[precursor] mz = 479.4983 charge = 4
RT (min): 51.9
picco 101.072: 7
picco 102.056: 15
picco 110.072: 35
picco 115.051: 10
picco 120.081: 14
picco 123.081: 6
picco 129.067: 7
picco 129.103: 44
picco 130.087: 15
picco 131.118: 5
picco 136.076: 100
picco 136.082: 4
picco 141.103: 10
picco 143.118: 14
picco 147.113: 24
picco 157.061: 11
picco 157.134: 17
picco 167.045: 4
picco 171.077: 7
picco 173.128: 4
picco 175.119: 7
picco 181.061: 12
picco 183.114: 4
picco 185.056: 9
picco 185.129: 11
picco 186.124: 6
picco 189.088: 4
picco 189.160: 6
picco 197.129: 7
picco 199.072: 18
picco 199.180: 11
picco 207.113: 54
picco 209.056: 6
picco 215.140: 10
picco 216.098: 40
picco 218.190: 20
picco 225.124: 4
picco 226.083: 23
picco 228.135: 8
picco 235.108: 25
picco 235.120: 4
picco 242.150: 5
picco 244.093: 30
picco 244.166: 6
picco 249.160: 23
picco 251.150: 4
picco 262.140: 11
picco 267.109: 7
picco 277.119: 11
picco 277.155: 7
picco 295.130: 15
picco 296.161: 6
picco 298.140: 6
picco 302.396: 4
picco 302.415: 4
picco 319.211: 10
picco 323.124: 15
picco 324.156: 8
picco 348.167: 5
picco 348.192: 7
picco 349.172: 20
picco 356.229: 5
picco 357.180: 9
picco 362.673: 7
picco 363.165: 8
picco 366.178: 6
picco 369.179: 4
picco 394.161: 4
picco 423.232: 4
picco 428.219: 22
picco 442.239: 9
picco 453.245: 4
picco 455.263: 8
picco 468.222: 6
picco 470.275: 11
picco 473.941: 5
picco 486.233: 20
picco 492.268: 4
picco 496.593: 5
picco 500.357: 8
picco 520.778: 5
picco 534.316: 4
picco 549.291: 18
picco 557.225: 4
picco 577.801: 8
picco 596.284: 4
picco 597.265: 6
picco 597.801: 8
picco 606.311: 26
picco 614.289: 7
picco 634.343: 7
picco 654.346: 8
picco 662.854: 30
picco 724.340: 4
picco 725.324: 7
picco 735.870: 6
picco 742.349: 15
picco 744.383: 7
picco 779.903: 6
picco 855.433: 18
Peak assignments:
ion	m/z
y1	147.11
y2	262.14
y3	349.17
y4	486.23
y5	614.29
y6	742.35
y7	855.43
y8²⁺	549.29
y9²⁺	606.31
y10²⁺	662.85
y10³⁺	442.24
y11²⁺	744.38
y11³⁺	496.59
y12²⁺	779.90
b2	244.09
b3	357.18
b4	428.22
y1-H2O	129.10
y1-NH3	130.09
y4-H2O	468.22
y4-NH3²⁺	235.11
y5-H2O	596.28
y5-NH3	597.27
y6-H2O	724.34
y6-NH3	725.32
y6-H2O²⁺	362.67
y6-NH3²⁺	363.17
y9-NH3²⁺	597.80
y10-NH3²⁺	654.35
y11-NH3²⁺	735.87
b2-H2O	226.08
a2	216.10
internal IA-CO	157.13
internal IA	185.13
internal LN	228.14
internal LQ	242.15
internal YL-CO	249.16
internal YL	277.16
internal IAY	348.19
internal K(+114.04)L	356.23
internal LNK(+114.04)	470.28
imm. Q	101.07
imm. E	102.06
imm. H	110.07
imm. Y	136.08
Potential peptides: {"NEIAYLNK(+114.04)LQQHSDK": 0.99}
Theoretical neutral mass: 1913.9595 Da; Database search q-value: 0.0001; Protein match: Dual specificity protein kinase TTK (TTK, P33981); Residues: 570-584; Precursor neutral mass: 1913.964 Da; Order taken from the database: N1-E2

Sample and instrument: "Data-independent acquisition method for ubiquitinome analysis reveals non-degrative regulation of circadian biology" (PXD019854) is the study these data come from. The sample under study is from Homo sapiens. Experimental condition: strain: U2OS; material: cells; treatment: MG132 (proteasome inhibitor); dose: 10 µM; time: 4 h; medium: DMEM with 10% fetal bovine serum; extract: diGly (K-ε-GG) antibody enrichment; fraction: pool P2. The proteins underwent trypsin digestion. Which instrument and fragmentation? Q Exactive and HCD.